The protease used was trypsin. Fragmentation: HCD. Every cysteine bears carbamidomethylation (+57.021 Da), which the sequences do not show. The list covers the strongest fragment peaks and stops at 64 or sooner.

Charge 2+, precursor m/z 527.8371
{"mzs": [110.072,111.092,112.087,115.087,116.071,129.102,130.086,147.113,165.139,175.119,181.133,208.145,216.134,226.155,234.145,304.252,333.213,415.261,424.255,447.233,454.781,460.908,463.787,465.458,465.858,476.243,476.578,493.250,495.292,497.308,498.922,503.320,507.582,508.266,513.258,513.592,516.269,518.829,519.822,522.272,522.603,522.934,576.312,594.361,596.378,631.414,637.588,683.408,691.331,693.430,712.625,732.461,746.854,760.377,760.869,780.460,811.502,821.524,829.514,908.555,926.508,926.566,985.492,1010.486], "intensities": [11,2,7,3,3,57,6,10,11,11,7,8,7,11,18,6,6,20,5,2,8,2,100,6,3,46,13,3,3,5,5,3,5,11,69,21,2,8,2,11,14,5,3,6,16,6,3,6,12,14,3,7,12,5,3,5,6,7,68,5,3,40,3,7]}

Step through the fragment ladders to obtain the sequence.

Precursor neutral mass is 1053.660 Da (m/z 527.8371, charge state 2+).

y series, read from the C-terminus, beginning at water plus a proton (19.018):
y1 147.113: +128.095 = K
y2 234.145: +87.032 = S
y3 333.213: +99.068 = V
y5 503.320: +170.107 = a gap that may be A + V, or G + L/I (this step gives no order)
y6 631.414: +128.094 = K
y7 732.461: +101.047 = T
y8 829.514: +97.053 = P
y9 926.566: +97.052 = P
The last y ion falls 128.10 short of MH+, which corresponds to K

b ladder, starting at 1.007 for a proton, read from the N-terminus:
b2 226.155: +225.148 = a gap that may be K + P (this step gives no order)
b4 424.255: +198.100 = a gap that may be P + T (this step gives no order)
b ion 821.524: +397.269 = an unassigned stretch
b ion 908.555: +87.031 = S
From: last b ion; to: whole peptide (MH+ - H2O); difference: 128.10 = K

These steps get as far as KPPTK[gap 170.107]VSK, leaving the gaps open.

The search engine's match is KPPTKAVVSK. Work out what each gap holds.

170.107 Da is AV, whose residues add up to 170.106.
Calculated mass 1053.655 Da; observed 1053.660 Da.

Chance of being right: 99%
Explained peaks: y1-H2O = 129.102, y1-NH3 = 130.086, y1 = 147.113, b2-H2O = 208.145, y2-H2O = 216.134, b2 = 226.155, y2 = 234.145, y3 = 333.213, y8++ = 415.261, b4 = 424.255, b9++ = 454.781, y9++ = 463.787, internal PPTKA = 495.292, internal PTKAV = 497.308, y5 = 503.320, p-H2O++ = 518.829, internal PPTKAV = 594.361, internal PTKAVV = 596.378, y6 = 631.414, y7 = 732.461, y8-H2O = 811.502, b8 = 821.524, y8 = 829.514, b9 = 908.555, y9 = 926.566